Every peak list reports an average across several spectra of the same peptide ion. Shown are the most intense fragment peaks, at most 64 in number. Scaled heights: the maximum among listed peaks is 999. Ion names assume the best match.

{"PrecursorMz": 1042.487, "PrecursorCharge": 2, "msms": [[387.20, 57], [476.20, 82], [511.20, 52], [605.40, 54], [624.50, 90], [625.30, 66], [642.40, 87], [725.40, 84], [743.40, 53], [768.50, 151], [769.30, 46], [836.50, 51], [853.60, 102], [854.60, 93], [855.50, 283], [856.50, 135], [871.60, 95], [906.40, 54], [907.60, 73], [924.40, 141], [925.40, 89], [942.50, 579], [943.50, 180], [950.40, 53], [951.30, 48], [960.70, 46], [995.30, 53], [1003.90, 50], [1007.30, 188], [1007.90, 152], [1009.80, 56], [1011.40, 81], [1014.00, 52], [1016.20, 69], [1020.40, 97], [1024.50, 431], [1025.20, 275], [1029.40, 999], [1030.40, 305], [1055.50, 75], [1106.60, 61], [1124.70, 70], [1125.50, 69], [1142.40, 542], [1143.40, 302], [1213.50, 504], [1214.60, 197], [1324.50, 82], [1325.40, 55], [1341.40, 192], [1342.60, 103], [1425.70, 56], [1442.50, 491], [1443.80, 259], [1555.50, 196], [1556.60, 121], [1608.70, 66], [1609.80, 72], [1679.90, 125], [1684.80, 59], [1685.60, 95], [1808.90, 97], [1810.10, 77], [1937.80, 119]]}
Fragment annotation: 476.20: y4, 605.40: y5, 768.50: y6, 855.50: y7, 1029.40: y9, 1142.40: y10, 1213.50: y11, 1341.40: y12, 1442.50: y13, 1555.50: y14, 1684.80: y15, 950.40: y17(2+), 642.40: b6, 743.40: b7, 871.60: b8, 1055.50: b10, 1608.70: b15, 1679.90: b16, 1808.90: b17, 1937.80: b18, 387.20: y3-H2O, 1011.40: y9-H2O, 1324.50: y12-NH3, 1425.70: y13-NH3, 511.20: b5-H2O, 725.40: b7-H2O, 853.60: b8-H2O, 924.40: b9-H2O or y8-H2O, 942.50: y8 or b9, 856.50: y7+i, 1030.40: y9+i, 1143.40: y10+i, 1214.60: y11+i, 1325.40: y12-NH3+i, 1342.60: y12+i, 1556.60: y14+i, 1609.80: b15+i, 1810.10: b17+i
Rank 1: SPNTEITQALSSSYEAEEK, 99%
Calculated monoisotopic mass: 2082.9593 Da
Order not shown by the fragments: S1-P2, N3-T4

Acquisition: Sampled organism(s): Schizosaccharomyces pombe. Fragmentation = CID. Low-resolution MS/MS; allow 0.5 m/z on fragment masses.